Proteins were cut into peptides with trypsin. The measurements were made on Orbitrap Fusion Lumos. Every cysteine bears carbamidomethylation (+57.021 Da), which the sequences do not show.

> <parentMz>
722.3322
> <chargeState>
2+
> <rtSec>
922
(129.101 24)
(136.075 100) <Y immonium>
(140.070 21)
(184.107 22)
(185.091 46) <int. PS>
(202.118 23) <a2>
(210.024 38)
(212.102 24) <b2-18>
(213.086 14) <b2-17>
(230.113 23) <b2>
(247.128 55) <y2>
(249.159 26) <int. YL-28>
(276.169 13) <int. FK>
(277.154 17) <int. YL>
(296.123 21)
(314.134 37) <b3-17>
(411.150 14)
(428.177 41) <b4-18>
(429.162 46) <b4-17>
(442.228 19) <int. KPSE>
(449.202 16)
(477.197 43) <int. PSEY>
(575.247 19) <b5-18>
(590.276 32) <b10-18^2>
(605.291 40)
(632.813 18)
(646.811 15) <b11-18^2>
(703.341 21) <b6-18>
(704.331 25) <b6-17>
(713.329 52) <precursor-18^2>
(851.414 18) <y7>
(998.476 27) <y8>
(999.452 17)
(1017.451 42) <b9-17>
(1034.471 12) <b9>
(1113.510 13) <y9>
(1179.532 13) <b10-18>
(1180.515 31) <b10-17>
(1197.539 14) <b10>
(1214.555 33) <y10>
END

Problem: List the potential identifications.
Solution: QTTDFKPSEYLD - 0.99